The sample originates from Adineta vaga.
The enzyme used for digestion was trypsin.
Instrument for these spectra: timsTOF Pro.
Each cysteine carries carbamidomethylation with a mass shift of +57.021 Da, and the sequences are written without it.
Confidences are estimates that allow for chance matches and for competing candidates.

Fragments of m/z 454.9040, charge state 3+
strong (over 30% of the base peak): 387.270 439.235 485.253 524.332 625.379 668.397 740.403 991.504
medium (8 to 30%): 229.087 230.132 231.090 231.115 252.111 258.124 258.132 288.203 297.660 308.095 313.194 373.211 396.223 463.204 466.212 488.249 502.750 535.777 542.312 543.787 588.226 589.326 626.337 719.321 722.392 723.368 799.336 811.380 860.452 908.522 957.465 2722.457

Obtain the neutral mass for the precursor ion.
Evaluating 3 × (m/z − 1.00728) gives 1361.690 Da.

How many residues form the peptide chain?
Peptide length = 11 residues.

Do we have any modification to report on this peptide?
Reportable modification: yes; cyclisation to pyroglutamate on the N-terminus.

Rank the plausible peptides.
1. (pyro)-QFINHDTHVLR, 0.99

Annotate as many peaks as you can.
288.203 -> y2, 387.270 -> y3, 524.332 -> y4, 625.379 -> y5, 313.194 -> y5(2+), 740.403 -> y6, 439.235 -> y7(2+), 991.504 -> y8, 626.337 -> y10(2+), 722.392 -> y6-H2O, 723.368 -> y6-NH3, 860.452 -> y7-NH3, 543.787 -> y9-H2O(2+), 231.115 -> a2, 252.111 -> NH internal

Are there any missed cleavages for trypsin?
Missed cleavages: none.